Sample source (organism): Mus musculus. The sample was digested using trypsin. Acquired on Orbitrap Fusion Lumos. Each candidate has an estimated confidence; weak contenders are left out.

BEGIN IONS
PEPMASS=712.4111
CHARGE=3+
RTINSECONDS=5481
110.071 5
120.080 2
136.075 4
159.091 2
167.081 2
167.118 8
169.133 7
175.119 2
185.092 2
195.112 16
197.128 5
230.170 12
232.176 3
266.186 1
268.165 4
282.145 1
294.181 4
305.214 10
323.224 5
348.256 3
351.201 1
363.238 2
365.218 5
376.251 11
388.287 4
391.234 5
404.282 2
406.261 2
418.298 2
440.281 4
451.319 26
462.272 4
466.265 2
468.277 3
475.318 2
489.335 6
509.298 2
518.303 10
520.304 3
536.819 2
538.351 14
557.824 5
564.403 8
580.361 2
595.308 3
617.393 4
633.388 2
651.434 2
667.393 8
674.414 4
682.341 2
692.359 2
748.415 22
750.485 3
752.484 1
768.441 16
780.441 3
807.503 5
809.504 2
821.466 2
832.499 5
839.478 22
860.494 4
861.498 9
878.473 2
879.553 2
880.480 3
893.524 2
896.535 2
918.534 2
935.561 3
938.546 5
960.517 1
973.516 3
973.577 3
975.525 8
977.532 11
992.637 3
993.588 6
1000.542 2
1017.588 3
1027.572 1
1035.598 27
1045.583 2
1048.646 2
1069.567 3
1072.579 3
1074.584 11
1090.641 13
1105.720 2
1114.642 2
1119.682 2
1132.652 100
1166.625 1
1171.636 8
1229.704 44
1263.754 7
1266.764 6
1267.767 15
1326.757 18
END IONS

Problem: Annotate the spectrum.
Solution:
451.319 y1 +K[TMTpro]
564.403 y2 +L
651.434 y3 +S
752.484 y4 +T
809.504 y5 +G
896.535 y6 +S
993.588 y7 +P
1090.641 y8 +P
406.261 b1 +[TMTpro]-T
520.304 b3 +GG
633.388 b4 +L
748.415 b5 +D
861.498 b6 +L
1045.583 b8 +PS
536.819 y8-H2O^2
1027.572 b8-H2O
1017.588 a8
305.214 tag ion

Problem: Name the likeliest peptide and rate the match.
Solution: [TMTpro]-TGGLDLPSPPSGTSLK[TMTpro]
Match confidence: near certain

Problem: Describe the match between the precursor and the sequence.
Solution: Since the calculated m/z is 712.4116, the error works out to -0.8 ppm.